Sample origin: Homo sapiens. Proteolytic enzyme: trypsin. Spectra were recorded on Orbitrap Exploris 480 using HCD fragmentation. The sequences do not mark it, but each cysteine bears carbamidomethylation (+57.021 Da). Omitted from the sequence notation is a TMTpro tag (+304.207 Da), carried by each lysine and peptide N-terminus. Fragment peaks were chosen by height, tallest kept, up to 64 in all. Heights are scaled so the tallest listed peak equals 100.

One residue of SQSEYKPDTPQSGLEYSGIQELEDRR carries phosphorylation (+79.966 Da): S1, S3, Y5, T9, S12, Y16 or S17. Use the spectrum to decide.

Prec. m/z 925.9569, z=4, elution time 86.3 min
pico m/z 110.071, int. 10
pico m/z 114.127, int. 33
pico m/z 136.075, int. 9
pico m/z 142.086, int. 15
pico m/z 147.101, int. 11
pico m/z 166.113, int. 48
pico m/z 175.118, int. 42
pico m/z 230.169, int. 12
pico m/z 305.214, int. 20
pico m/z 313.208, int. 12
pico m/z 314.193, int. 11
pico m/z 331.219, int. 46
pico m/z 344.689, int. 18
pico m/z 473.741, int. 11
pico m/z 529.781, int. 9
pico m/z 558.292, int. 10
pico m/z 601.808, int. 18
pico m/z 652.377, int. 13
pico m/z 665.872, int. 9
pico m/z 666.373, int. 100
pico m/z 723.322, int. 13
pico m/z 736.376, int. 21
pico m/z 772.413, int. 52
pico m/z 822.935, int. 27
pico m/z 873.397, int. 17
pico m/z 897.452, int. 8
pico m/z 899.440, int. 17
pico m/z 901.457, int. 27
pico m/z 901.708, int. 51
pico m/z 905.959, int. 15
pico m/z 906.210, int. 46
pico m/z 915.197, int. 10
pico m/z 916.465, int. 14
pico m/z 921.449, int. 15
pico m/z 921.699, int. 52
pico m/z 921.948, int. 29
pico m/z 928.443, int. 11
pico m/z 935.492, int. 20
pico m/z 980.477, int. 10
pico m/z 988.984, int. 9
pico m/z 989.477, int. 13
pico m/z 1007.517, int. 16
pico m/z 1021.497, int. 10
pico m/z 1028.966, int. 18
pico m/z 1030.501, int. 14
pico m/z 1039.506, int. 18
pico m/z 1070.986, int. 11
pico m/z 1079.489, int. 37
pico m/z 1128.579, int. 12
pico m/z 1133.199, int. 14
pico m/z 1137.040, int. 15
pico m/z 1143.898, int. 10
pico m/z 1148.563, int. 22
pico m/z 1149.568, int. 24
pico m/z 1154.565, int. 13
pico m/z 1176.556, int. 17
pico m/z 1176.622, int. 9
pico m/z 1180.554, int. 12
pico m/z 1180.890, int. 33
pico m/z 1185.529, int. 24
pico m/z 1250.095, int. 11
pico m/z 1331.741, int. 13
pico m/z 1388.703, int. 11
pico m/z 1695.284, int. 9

For y10 2+ at 601.808 and b16 2+ at 1250.095, Y16 gives a match and placement on S17 gives none. y11 2+ at 723.322, b13 2+ at 1007.517 and b15 2+ at 1128.579 can be matched with the modification on Y16, but not with it on S12. On the basis of b9 2+ at 822.935, b11 2+ at 935.492 and y17 2+ at 1028.966, the site that fits is Y16, not T9. Position of the modification: Y16. Written out: SQSEYKPDTPQSGLEY[+79.9663]SGIQELEDRR.

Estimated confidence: 0.99
Ions assigned:
- y1, 175.118
- y2, 331.219
- y2 2+, 166.113
- y5 2+, 344.689
- y8 2+, 529.781
- y9 2+, 558.292
- y10 2+, 601.808
- y11 2+, 723.322
- y17 2+, 1028.966
- y18 2+, 1079.489
- y20 2+, 1185.529
- b4, 736.376
- b5, 899.440
- b6, 1331.741
- b6 2+, 666.373
- b8 2+, 772.413
- b9 2+, 822.935
- b11 2+, 935.492
- b13 2+, 1007.517
- b15 2+, 1128.579
- b16 2+, 1250.095
- y2-H2O, 313.208
- y2-NH3, 314.193
- y7-NH3, 928.443
- y18-NH3 2+, 1070.986
- p-H3PO4 4+, 901.457
- p-H2O 4+, 921.449
- p-NH3 4+, 921.699
- imm(Y), 136.075
- whole tag, 305.214
- p-H3PO4 4+ isotope, 901.708
- p-NH3 4+ isotope, 921.948